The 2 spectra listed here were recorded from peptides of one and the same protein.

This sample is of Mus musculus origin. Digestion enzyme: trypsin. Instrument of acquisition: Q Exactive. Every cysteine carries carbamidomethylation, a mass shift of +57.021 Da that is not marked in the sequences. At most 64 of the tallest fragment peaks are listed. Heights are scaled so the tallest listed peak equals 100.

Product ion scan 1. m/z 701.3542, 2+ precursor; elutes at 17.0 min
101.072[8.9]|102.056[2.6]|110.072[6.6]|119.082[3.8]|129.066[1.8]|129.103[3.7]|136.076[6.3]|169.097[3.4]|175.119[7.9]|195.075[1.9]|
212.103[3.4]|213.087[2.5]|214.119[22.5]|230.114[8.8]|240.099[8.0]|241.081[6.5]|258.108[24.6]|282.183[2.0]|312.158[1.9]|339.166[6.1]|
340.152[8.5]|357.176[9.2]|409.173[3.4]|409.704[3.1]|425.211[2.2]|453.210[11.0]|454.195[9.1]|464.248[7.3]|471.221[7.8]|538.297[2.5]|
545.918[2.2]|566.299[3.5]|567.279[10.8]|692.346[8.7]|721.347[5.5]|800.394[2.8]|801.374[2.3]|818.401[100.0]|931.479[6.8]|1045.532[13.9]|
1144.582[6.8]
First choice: QEVNIPAGETSTR - confident
Fragment assignments:
101.072[8.9] [a1]|102.056[2.6] [imm(E)]|110.072[6.6] [n/a]|119.082[3.8] [n/a]|129.066[1.8] [internal-AG]|129.103[3.7] [n/a]|136.076[6.3] [n/a]|169.097[3.4] [internal-PA]|175.119[7.9] [y1]|195.075[1.9] [n/a]|
212.103[3.4] [n/a]|213.087[2.5] [n/a]|214.119[22.5] [internal-VN]|230.114[8.8] [a2]|240.099[8.0] [b2-H2O]|241.081[6.5] [b2-NH3]|258.108[24.6] [b2]|282.183[2.0] [internal-IPA]|312.158[1.9] [n/a]|339.166[6.1] [b3-H2O]|
340.152[8.5] [b3-NH3]|357.176[9.2] [b3]|409.173[3.4] [n/a]|409.704[3.1] [y8++]|425.211[2.2] [n/a]|453.210[11.0] [b4-H2O]|454.195[9.1] [b4-NH3]|464.248[7.3] [y4]|471.221[7.8] [b4]|538.297[2.5] [n/a]|
545.918[2.2] [n/a]|566.299[3.5] [b5-H2O]|567.279[10.8] [b5-NH3]|692.346[8.7] [precursor-H2O++]|721.347[5.5] [y7]|800.394[2.8] [y8-H2O]|801.374[2.3] [y8-NH3]|818.401[100.0] [y8]|931.479[6.8] [y9]|1045.532[13.9] [y10]|
1144.582[6.8] [y11]

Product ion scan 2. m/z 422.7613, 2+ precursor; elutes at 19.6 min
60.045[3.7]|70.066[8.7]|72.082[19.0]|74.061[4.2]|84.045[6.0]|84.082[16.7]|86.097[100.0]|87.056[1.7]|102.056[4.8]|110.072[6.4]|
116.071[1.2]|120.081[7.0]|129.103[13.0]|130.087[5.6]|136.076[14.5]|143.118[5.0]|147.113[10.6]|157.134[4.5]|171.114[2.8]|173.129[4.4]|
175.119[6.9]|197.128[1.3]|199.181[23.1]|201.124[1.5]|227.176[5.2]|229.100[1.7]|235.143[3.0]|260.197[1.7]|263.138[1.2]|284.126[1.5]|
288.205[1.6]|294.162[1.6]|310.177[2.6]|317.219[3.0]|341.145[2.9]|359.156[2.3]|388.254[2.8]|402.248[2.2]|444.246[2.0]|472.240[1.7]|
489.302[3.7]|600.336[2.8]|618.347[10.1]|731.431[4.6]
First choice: LLETAGIK - confident
Fragment assignments:
60.045[3.7] [n/a]|70.066[8.7] [n/a]|72.082[19.0] [n/a]|74.061[4.2] [imm(T)]|84.045[6.0] [imm(E-H2O)]|84.082[16.7] [imm(K-NH3)]|86.097[100.0] [imm(L/I)]|87.056[1.7] [n/a]|102.056[4.8] [imm(E)]|110.072[6.4] [n/a]|
116.071[1.2] [n/a]|120.081[7.0] [n/a]|129.103[13.0] [y1-H2O]|130.087[5.6] [y1-NH3]|136.076[14.5] [n/a]|143.118[5.0] [internal-GI-CO]|147.113[10.6] [y1]|157.134[4.5] [n/a]|171.114[2.8] [internal-GI]|173.129[4.4] [n/a]|
175.119[6.9] [n/a]|197.128[1.3] [n/a]|199.181[23.1] [a2]|201.124[1.5] [n/a]|227.176[5.2] [b2]|229.100[1.7] [n/a]|235.143[3.0] [n/a]|260.197[1.7] [y2]|263.138[1.2] [n/a]|284.126[1.5] [n/a]|
288.205[1.6] [n/a]|294.162[1.6] [n/a]|310.177[2.6] [n/a]|317.219[3.0] [y3]|341.145[2.9] [n/a]|359.156[2.3] [internal-ETAG]|388.254[2.8] [y4]|402.248[2.2] [n/a]|444.246[2.0] [n/a]|472.240[1.7] [n/a]|
489.302[3.7] [y5]|600.336[2.8] [y6-H2O]|618.347[10.1] [y6]|731.431[4.6] [y7]

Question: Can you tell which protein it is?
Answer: Collagen alpha-1(VII) chain (Col7a1, Q63870).